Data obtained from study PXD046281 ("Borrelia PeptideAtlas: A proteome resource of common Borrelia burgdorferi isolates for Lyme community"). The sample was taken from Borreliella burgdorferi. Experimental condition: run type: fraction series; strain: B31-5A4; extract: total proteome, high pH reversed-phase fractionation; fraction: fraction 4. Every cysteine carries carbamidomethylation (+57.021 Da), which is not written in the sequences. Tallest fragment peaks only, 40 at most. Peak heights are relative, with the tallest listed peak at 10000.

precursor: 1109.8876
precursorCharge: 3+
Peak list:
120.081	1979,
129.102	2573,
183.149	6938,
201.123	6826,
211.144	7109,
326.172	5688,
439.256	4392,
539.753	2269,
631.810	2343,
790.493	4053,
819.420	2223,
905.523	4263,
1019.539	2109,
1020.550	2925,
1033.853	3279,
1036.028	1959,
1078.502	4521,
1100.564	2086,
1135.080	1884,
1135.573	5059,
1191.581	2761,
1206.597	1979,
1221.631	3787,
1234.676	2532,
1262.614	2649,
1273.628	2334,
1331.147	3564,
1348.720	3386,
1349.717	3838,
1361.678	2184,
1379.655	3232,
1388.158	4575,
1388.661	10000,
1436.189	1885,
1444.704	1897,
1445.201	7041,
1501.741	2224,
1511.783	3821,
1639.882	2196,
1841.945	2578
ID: no reliable match
Observed mass: 3326.641 Da